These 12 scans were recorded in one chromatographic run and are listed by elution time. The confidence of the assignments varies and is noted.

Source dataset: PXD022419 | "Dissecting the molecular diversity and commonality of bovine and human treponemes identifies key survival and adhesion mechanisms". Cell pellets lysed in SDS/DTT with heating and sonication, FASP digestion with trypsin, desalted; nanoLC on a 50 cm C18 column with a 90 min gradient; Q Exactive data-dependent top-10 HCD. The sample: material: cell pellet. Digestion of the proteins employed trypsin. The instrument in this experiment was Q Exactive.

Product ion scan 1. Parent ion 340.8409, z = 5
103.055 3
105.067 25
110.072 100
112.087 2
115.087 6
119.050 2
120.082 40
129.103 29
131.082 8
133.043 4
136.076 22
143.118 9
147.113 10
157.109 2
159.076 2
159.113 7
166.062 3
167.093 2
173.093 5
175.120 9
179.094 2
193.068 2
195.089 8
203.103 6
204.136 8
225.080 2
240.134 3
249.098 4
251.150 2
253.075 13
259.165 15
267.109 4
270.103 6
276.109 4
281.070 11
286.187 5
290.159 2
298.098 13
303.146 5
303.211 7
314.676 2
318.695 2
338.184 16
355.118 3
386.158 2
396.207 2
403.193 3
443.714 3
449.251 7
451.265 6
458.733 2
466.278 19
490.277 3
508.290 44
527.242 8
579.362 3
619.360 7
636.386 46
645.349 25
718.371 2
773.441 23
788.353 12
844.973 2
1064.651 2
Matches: no peptide assigned
Precursor neutral mass: 1699.168 Da

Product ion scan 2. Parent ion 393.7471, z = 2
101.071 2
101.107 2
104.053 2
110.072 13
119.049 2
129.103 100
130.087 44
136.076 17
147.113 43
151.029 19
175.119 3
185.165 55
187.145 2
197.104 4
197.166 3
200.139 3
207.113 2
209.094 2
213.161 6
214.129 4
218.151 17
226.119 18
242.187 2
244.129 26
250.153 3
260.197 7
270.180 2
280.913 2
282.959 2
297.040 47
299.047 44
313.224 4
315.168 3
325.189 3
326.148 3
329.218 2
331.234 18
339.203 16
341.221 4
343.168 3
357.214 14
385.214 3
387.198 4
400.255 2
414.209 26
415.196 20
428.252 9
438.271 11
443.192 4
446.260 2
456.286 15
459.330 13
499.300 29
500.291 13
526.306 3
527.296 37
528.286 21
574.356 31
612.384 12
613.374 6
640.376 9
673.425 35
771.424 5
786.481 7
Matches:
#1 GREAILK, 0.75
Precursor neutral mass: 785.480 Da
Assignments: 147.113 y1, 260.197 y2, 214.129 b2, 343.168 b3, 414.209 b4, 527.296 b5, 640.376 b6, 129.103 y1-18, 130.087 y1-17, 242.187 y2-18, 197.104 b2-17, 326.148 b3-17, 499.300 a5, 612.384 a6, 786.481 p, 101.107 K immonium

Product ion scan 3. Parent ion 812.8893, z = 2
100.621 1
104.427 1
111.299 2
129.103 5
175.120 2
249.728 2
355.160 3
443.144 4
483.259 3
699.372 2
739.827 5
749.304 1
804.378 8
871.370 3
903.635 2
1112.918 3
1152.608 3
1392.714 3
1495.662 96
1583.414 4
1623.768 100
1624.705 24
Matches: not identified
Precursor neutral mass: 1623.764 Da

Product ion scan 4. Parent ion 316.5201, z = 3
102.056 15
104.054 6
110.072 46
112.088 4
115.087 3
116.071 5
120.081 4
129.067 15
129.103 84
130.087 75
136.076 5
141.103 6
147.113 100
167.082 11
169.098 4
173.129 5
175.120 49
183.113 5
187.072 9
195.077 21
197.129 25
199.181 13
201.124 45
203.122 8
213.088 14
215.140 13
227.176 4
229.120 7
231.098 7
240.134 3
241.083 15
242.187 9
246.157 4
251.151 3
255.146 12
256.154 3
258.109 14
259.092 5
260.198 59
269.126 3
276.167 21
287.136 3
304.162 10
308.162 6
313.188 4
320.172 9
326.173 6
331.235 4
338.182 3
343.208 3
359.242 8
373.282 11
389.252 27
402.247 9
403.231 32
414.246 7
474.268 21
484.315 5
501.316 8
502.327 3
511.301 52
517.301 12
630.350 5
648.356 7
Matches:
#1 VSLHPAAPR, 0.85
Modifications: none
Elemental formula: C42H70N14O11
Cleavages seen: 5 of 8
Precursor neutral mass: 946.538 Da
Assignments: 175.120 y1, 343.208 y3, 414.246 y4, 511.301 y5, 256.154 y5(2+), 648.356 y6, 255.146 y2-17, 169.098 b2-18, 110.072 H immonium, 112.088 R-17 immonium

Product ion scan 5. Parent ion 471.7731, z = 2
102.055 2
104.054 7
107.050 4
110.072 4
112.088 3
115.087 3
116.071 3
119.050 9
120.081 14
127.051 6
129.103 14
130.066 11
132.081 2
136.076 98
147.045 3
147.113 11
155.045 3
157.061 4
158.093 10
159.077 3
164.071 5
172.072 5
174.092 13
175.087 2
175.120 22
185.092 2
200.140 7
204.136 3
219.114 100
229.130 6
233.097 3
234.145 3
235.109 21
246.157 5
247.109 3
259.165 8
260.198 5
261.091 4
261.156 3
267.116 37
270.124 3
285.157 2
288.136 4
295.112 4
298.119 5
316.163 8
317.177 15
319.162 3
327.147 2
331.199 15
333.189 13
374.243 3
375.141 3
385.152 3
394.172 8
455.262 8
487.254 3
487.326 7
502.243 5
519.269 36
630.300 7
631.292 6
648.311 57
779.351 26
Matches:
#1 GNNGLLNIK, 0.70
Precursor neutral mass: 941.532 Da
Assignments: 147.113 y1, 260.198 y2, 374.243 y3, 487.326 y4, 172.072 b2, 129.103 y1-18, 155.045 b2-17
Probable second peptide in the scan: YMEWSAR, 2+, precursor 471.71. Ions: 175.120 y1, 246.157 y2, 295.112 b2, 333.189 y3, 519.269 y4, 648.311 y5, 779.351 y6

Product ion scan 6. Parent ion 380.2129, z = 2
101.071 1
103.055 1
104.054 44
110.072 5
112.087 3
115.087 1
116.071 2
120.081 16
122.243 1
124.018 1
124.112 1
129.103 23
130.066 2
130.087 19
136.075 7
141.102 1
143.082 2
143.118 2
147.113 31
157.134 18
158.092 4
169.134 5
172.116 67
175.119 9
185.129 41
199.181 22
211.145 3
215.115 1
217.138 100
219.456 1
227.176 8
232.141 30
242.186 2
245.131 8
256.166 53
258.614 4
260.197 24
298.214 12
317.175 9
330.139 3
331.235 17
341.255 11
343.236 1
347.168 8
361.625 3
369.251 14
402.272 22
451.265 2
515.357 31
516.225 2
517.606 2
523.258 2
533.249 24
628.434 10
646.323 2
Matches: not identified
Precursor neutral mass: 758.411 Da

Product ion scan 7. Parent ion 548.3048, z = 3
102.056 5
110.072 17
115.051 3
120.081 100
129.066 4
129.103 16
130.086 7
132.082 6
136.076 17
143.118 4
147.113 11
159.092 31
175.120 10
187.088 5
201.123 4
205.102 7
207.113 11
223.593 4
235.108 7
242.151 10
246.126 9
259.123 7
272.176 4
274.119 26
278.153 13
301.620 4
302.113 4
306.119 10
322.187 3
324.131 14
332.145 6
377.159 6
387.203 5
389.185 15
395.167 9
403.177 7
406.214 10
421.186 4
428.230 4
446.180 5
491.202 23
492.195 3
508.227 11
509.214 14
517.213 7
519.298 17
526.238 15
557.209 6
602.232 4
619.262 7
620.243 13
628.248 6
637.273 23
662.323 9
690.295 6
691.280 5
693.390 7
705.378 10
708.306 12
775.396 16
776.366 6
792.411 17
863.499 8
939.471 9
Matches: no reliable match
Precursor neutral mass: 1641.893 Da

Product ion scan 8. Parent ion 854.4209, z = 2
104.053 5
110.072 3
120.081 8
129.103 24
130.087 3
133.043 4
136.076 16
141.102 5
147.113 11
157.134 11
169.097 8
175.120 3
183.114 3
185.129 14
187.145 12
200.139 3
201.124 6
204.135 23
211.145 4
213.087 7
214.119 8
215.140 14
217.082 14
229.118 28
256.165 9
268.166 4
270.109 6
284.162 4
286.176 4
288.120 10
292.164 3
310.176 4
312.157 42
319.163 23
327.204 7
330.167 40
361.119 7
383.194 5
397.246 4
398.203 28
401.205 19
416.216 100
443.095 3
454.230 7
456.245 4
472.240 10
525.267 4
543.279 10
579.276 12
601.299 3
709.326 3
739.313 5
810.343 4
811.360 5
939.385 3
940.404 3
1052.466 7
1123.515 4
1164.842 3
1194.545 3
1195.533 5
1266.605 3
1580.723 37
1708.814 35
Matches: unidentified
Precursor neutral mass: 1706.827 Da

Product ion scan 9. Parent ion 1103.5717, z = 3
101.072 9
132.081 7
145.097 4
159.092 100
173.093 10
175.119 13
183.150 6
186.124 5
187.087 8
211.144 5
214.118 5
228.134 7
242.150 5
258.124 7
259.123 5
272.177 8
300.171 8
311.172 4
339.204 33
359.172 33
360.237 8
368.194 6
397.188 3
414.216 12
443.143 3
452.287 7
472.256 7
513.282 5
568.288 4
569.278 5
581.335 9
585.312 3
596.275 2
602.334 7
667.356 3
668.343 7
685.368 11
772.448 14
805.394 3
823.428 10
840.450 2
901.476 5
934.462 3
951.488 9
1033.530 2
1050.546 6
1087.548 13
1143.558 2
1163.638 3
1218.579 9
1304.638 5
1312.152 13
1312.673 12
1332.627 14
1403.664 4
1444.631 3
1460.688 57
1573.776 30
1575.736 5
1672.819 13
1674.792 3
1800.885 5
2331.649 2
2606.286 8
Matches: unassigned
Precursor neutral mass: 3307.693 Da
Several fragments fit a peptide of similar m/z: TAWLNVPLQLENQQVIGANMGEEGINQGKR, 3+, precursor 1103.24. Ions: 173.093 b2, 175.119 y1, 359.172 b3, 360.237 y3, 472.256 b4, 602.334 y5, 685.368 b6, 1087.548 y10, 1332.627 y12, 1403.664 y13, 1460.688 y14, 1573.776 y15

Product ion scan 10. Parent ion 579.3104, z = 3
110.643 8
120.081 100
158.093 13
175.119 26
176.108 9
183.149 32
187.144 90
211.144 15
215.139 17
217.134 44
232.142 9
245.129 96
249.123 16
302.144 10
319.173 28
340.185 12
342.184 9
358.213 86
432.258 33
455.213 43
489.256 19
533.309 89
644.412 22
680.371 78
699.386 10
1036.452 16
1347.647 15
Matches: no peptide assigned
Precursor neutral mass: 1734.909 Da

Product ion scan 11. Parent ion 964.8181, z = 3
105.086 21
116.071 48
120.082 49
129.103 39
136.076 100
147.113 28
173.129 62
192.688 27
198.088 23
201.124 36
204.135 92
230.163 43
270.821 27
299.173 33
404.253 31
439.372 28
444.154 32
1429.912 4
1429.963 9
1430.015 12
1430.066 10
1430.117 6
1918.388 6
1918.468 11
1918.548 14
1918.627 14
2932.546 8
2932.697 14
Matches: no reliable match
Precursor neutral mass: 2891.432 Da

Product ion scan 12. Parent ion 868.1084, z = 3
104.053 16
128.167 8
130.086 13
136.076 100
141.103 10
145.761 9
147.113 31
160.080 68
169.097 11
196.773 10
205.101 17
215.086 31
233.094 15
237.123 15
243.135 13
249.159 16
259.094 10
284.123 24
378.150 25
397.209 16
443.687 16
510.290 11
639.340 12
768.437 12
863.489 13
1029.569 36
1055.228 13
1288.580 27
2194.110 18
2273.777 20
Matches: unknown
Precursor neutral mass: 2601.303 Da